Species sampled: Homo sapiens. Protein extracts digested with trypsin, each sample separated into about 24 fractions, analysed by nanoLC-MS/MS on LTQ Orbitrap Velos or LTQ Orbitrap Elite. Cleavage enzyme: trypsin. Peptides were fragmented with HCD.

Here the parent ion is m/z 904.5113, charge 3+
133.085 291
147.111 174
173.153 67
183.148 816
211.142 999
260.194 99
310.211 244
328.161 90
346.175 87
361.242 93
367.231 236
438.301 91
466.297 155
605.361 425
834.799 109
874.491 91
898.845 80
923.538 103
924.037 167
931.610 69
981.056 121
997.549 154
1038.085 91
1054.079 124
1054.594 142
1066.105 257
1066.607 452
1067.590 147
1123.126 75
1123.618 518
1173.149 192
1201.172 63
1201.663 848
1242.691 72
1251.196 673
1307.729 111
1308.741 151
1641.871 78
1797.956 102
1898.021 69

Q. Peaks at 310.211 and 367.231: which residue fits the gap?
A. Spacing 57.020 -> glycine (G), residue mass 57.021.

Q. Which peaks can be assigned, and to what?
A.
147.111 y1
183.148 a2
211.142 b2
260.194 y2
310.211 b3
328.161 int. PFT-H2O
346.175 int. PFT
361.242 y3
367.231 b4
438.301 a5
466.297 b5
605.361 y5
923.538 y16^2+
924.037 y16^2+ 13C
981.056 y17^2+
997.549 b19^2+
1054.079 b20^2+
1066.105 y19^2+
1066.607 y19^2+ 13C
1123.618 y20^2+
1173.149 y21^2+
1201.663 y22^2+
1242.691 y23-NH3^2+
1251.196 y23^2+
1307.729 y24^2+

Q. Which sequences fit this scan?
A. PLVGVN[Deamidated]GLDVTSLRPFDLVIPFTIK, strong, 90%

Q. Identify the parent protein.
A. Filamin-A (FLNA, P21333), residues 1776 to 1800.

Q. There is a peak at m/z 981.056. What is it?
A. The annotation at m/z 981.056 is y17^2+, which stands for the last 17 residues (DVTSLRPFDLVIPFTIK), charge 2+.